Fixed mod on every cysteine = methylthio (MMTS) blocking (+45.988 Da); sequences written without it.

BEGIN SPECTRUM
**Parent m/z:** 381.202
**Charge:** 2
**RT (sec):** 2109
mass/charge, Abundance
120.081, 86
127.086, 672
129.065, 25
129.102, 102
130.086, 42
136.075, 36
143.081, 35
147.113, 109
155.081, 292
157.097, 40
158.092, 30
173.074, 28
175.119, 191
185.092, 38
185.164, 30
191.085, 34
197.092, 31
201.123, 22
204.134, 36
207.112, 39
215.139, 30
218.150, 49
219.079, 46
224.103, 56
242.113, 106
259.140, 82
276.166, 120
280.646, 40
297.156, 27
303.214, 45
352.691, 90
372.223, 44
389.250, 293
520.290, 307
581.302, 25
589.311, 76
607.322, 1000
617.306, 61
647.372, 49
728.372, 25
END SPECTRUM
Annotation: [(607.322, "y5"), (127.086, "a2"), (520.290, "y4"), (389.250, "y3"), (155.081, "b2"), (175.119, "y1"), (276.166, "y2"), (242.113, "b3"), (352.691, "y6^2"), (259.140, "y2-NH3"), (589.311, "y5-H2O"), (224.103, "b3-H2O"), (219.079, "int(SM)"), (372.223, "y3-NH3"), (157.097, "int(PS-CO)"), (185.092, "int(PS)"), (191.085, "int(SM-CO)"), (215.139, "int(LT)"), (158.092, "y1-NH3")]
Putative IDs:
1. GPSMLTR - confident
Elemental formula: C31H56N10O10S
Explained intensity: 79%
Neutral mass: 760.389 Da
Residues the ladder does not order: none

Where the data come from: Sample organism: Marchantia polymorpha. For digestion, trypsin was used. Spectra from Orbitrap Exploris 480, fragmentation method HCD.